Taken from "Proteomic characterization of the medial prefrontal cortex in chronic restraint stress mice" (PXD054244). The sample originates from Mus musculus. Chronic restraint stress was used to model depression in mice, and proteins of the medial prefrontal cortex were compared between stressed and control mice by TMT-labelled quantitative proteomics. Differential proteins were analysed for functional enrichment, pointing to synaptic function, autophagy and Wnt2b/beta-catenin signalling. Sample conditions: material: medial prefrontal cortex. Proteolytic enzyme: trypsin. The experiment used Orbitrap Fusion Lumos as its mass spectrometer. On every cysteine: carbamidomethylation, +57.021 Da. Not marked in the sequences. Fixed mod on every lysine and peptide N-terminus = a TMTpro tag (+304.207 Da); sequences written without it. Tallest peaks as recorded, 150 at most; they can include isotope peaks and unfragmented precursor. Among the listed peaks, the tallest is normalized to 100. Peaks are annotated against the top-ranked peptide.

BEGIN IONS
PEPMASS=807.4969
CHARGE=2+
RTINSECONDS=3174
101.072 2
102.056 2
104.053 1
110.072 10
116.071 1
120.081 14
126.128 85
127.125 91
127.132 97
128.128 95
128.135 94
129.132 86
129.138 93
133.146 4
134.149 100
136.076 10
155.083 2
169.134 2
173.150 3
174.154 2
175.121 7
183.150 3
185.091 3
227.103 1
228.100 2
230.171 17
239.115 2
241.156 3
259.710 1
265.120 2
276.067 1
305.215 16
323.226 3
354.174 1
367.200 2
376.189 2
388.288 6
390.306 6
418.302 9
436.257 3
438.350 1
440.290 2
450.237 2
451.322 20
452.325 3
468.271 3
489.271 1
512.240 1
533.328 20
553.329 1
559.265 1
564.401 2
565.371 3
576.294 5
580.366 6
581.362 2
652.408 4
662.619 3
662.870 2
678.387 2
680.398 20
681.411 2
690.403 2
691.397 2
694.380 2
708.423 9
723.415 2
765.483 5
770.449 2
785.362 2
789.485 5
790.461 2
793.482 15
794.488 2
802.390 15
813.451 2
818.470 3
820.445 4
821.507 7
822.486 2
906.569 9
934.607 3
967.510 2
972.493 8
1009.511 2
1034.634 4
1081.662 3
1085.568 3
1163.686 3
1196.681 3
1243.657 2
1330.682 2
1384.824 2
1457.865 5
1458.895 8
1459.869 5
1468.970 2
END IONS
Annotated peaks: imm. Q at 101.072 | imm. E at 102.056 | imm. F at 120.081 | reporter ion at 126.128 | reporter ion at 127.125 | reporter ion at 127.132 | reporter ion at 128.128 | reporter ion at 128.135 | reporter ion at 129.132 | reporter ion at 129.138 | reporter ion at 133.146 | reporter ion at 134.149 | whole tag at 305.215 | internal DFL at 376.189 | a_1 at 390.306 | b_1 at 418.302 | y_1 at 451.322 | y_1 isotope at 452.325 | internal DFLL at 489.271 | b_2 at 533.328 | y_2 at 580.366 | a_3 at 652.408 | b_3 at 680.398 | y_3-17 at 691.397 | y_3 at 708.423 | a_4 at 765.483 | b_4 at 793.482 | b_4 isotope at 794.488 | y_4 at 821.507 | b_5 at 906.569 | y_5 at 934.607 | b_6 at 1034.634 | y_6 at 1081.662 | b_7 at 1163.686 | y_7 at 1196.681
Putative peptide: LDFLLQEK
Conf.: 0.99
Elemental formula: C63[13C]14H126N12[15N]4O20
Calculated mass: 1612.9685 Da
Source protein: Protein WWC2 (Wwc2, Q6NXJ0)
Organism: Mus musculus
Residues the ladder does not order: none